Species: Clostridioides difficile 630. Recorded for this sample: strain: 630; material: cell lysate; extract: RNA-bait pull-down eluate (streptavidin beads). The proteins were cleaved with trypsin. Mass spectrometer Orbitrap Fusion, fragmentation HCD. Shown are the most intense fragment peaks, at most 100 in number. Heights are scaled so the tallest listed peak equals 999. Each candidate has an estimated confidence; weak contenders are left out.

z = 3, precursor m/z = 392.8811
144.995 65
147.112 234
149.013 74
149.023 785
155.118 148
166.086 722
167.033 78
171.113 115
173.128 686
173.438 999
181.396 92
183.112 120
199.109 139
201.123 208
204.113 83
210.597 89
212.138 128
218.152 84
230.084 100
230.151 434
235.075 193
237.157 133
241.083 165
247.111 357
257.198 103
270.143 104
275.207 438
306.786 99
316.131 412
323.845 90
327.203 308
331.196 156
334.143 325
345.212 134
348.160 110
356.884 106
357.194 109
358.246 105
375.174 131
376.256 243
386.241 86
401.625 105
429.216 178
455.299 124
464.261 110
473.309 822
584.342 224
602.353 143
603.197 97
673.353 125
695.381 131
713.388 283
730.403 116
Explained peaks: 147.11 is y1; 275.21 is y2; 376.26 is y3; 473.31 is y4; 237.16 is y4++; 602.35 is y5; 730.40 is y6; 247.11 is b2; 334.14 is b3; 257.20 is y2-H2O; 358.25 is y3-H2O; 455.30 is y4-H2O; 584.34 is y5-H2O; 713.39 is y6-NH3; 357.19 is y6-NH3++; 183.11 is b2-CH4SO; 270.14 is b3-CH4SO; 316.13 is b3-H2O; 429.22 is b4-H2O; 327.20 is internal PTK; 348.16 is internal M[+15.9949]SL
What it could be:
* VM[+15.9949]SLQEPTKK [0.99]
Modifications: oxidation on M2 | Elemental formula: C50H89N13O17S | Calculated monoisotopic mass: 1175.6220 Da | Matched intensity: 42% | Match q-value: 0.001 | Protein match: Tryptophan--tRNA ligase (trpS, Q182U4) | Organism: Clostridioides difficile | Precursor neutral mass: 1175.621 Da